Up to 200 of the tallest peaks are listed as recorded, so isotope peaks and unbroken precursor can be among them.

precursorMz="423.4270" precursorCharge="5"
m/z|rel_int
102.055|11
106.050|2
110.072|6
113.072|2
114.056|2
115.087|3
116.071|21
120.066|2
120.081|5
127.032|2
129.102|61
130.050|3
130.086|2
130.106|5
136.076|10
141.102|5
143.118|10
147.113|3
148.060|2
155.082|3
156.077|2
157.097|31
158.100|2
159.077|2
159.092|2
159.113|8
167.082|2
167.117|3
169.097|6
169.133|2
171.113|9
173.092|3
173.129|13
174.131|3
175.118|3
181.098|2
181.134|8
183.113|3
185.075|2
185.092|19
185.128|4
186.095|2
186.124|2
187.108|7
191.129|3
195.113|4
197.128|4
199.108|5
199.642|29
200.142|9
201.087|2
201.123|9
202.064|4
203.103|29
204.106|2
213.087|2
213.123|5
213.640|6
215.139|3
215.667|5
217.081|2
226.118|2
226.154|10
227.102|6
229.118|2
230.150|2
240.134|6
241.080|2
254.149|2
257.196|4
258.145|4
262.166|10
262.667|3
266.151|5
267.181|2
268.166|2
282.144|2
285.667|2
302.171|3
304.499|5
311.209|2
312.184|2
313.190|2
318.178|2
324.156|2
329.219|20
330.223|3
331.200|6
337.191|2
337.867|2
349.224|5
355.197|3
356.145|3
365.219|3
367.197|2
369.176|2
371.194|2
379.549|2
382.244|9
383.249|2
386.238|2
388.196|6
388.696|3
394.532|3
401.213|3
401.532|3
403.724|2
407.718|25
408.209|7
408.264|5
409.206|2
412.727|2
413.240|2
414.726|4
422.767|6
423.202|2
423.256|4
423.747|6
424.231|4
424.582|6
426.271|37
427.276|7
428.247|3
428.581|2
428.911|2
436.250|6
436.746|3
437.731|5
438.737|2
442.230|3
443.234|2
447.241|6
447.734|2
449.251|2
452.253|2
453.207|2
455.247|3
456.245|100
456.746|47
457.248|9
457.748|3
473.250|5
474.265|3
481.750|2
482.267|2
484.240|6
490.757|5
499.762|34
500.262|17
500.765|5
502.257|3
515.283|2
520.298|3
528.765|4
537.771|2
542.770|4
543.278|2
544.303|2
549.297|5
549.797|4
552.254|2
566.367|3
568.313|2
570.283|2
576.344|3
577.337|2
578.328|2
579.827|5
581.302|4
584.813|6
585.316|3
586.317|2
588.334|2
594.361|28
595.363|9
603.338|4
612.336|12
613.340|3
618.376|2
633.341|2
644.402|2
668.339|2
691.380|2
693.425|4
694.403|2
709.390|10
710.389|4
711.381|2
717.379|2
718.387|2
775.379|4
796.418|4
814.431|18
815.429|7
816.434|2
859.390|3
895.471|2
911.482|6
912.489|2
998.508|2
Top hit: KKEVKEEPAEAVGDWRKN
Posterior probability: 90%
Modifications: none
Molecular formula: C92H149N27O30
Theoretical neutral mass: 2112.0964 Da
Backbone bonds with an ion: 8 of 17
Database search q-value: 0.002
Protein match: Troponin I (B9VJM2)
Residues: 140-157
Order taken from the database: V4-E7, P8-A9, G13-D14, W15-N18
Identified fragments: 102.055: imm. E, 129.102: b2 2+, 159.092: imm. W, 257.196: b2, 302.171: y4 2+, 386.238: b3, 388.196: y6 2+, 388.696: y6 2+ isotope, 436.250: b7 2+, 437.731: y7 2+, 473.250: y8 2+, 520.298: b9 2+, 528.765: y9-H2O 2+, 537.771: y9 2+, 584.813: b10 2+, 585.316: b10 2+ isotope, 603.338: y4, 775.379: y6

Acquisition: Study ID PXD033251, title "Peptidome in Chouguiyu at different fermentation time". The sample under study is from Siniperca chuatsi. Sample details: material: fermented fish (Chouguiyu); treatment: spontaneous fermentation; time: 8 days fermentation; extract: peptide extract (0.01 M HCl, ethanol deproteinised). The peptides were analyzed without enzymatic digestion. Precursors were fragmented using HCD; instrument: Q Exactive HF.